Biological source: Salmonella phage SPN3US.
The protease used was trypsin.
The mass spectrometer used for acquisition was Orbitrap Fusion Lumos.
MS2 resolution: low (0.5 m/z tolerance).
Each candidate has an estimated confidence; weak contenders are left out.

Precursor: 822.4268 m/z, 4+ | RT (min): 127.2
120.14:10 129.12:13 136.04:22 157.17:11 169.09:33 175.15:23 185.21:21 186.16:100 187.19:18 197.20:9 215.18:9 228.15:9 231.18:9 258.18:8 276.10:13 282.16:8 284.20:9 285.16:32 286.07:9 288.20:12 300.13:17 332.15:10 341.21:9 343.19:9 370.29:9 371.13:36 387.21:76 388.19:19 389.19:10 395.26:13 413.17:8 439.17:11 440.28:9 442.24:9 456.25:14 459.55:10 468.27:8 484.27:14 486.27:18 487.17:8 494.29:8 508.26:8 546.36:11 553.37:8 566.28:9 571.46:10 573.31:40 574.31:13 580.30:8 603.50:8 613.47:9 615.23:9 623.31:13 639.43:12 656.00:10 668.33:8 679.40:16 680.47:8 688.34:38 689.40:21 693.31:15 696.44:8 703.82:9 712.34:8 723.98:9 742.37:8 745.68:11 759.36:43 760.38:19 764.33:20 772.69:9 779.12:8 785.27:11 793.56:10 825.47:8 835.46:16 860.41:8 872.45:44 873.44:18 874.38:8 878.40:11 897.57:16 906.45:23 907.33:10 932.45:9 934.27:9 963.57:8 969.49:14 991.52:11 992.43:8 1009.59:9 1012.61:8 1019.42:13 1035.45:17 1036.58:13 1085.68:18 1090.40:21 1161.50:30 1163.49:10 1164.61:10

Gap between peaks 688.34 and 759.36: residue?
A difference of 71.02 is observed; it matches alanine (A), residue mass 71.04.

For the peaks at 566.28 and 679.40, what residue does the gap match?
The distance between the peaks is 113.12, which fits the residue mass of leucine or isoleucine (L/I), 113.08.

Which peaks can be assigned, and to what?
Y immonium 136.04
y1-H2O 157.17
b2-NH3 169.09
y1 175.15
b2 186.16
b3 285.16
y3 387.21
y3 iso1 388.19
y4-H2O 468.27
y4 486.27
b6 566.28
y5 573.31
y5 iso1 574.31
y11^2 656.00
b7 679.40
b7 iso1 680.47
y6 688.34
y6 iso1 689.40
y12^2 712.34
y7-NH3 742.37
y7 759.36
y7 iso1 760.38
y8 872.45
y8 iso1 873.44
y9 1035.45
y9 iso1 1036.58
y10 1163.49

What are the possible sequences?
GQVPALLLDDGTLLTEGVAIM(+15.99)QYLADSVPDR (prob. 0.99)

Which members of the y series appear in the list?
y1, y3, y4, y5, y6, y7, y8, y9, y10, y11 and y12.

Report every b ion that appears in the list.
b2, b3, b6 and b7.

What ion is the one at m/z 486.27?
The signal at m/z 486.27 is annotated y4: the last 4 residues (VPDR), charge 1+.

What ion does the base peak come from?
The peak at m/z 186.16 comes from b2, that is, the first 2 residues (GQ), charge 1+.